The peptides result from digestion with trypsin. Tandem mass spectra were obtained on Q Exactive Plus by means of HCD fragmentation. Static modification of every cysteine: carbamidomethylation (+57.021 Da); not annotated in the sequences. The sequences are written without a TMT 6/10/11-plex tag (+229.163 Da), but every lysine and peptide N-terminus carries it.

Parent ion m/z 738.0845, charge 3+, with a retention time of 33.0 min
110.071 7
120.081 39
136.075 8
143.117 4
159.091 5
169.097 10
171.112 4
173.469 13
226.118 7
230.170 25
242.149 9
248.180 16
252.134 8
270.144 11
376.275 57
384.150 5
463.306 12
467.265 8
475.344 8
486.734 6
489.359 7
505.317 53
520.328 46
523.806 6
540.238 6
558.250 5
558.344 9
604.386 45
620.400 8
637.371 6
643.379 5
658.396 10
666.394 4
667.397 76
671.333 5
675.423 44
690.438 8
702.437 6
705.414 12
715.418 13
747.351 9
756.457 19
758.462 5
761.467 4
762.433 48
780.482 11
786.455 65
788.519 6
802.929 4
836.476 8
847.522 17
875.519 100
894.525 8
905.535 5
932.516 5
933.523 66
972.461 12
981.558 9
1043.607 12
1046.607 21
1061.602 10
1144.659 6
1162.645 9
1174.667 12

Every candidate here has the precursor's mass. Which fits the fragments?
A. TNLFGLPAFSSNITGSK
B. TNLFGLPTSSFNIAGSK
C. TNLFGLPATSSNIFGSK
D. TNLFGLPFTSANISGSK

The answer is TNLFGLPATSSNIFGSK, option C.

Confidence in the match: very high, 99%
Peak identities: 120.08 immonium F, 143.12 int(GL-28), 169.10 int(PA), 171.11 int(GL), 230.17 tag ion, 252.13 int(PAT-18), 270.14 int(PAT), 376.28 y1, 463.31 y2, 520.33 y3, 558.25 int(PATSSN), 558.34 b3, 667.40 y4, 705.41 b4, 762.43 b5, 780.48 y5, 847.52 a6, 875.52 b6, 894.53 y6, 932.52 y16-18^2, 981.56 y7, 1043.61 b8, 1144.66 b9
Looks chimeric with: IVTDGAFLQVDQSAITGESLAVEK (4+, m/z 738.16): 505.32 y2, 604.39 y3, 658.40 b4, 675.42 y4, 715.42 b5, 786.46 b6, 933.52 b7, 1046.61 b8, 1061.60 y8, 1162.65 y9, 1174.67 b9